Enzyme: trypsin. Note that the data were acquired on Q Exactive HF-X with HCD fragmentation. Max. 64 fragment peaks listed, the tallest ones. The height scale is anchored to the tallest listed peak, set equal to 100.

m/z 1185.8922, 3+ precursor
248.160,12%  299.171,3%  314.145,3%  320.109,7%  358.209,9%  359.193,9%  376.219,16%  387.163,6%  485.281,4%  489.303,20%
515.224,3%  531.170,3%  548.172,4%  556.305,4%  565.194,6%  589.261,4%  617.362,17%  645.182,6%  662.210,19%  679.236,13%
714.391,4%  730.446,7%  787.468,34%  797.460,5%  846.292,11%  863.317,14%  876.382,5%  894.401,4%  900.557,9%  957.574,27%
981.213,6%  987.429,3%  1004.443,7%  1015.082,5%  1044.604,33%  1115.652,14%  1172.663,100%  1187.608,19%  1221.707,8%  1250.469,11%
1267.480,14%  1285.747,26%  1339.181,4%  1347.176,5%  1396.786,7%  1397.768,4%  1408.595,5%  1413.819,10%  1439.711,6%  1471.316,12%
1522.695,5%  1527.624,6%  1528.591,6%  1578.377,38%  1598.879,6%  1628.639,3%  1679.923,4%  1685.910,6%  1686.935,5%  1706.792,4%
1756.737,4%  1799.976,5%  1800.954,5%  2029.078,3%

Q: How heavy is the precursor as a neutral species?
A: In daltons, 3554.655, from (m/z − 1.00728) × 3.

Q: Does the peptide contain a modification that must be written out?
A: No modifications to list.

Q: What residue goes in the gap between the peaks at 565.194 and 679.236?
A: The observed gap, 114.042, agrees with the residue mass of asparagine (N), 114.043.

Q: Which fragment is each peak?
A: y2 +TK at 248.160; y3 +Q at 376.219; y4 +I at 489.303; y5 +Q at 617.362; y6 +L at 730.446; y7 +G at 787.468; y8 +L at 900.557; y9 +G at 957.574; y10 +S at 1044.604; y11 +A at 1115.652; y12 +G at 1172.663; y13 +I at 1285.747; y14 +Q at 1413.819; y16 +GQ at 1598.879; y17 +S at 1685.910; y18 +N at 1799.976; y20 +TQ at 2029.078; y26(2+) at 1347.176; b3 +MGM at 320.109; b5 +MN at 565.194; b6 +N at 679.236; b8 +PS at 863.317; b12 at 1267.480; b14 +PY at 1527.624; b15 +T at 1628.639; b16 +Q at 1756.737; y3-H2O at 358.209; y3-NH3 at 359.193; y14-NH3 at 1396.786; b5-NH3 at 548.172; b6-NH3 at 662.210; b8-NH3 at 846.292; b12-NH3 at 1250.469; int QIG at 299.171; int GQQ at 314.145; int QNSG at 387.163; int PSPYGS at 589.261

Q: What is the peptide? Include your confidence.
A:
1. MGMMNNPSPYGSPYTQNSGQQIGASGLGLQIQTK (confidence 0.99)

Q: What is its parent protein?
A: Histone acetyltransferase p300 (Ep300, B2RWS6), residues 245 to 278.

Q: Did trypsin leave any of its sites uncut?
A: No.

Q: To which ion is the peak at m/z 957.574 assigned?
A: The identity of the m/z 957.574 peak is y9: the last 9 residues (GLGLQIQTK), charge 1+.

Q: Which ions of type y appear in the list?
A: y2, y3, y4, y5, y6, y7, y8, y9, y10, y11, y12, y13, y14, y16, y17, y18, y20 and y26.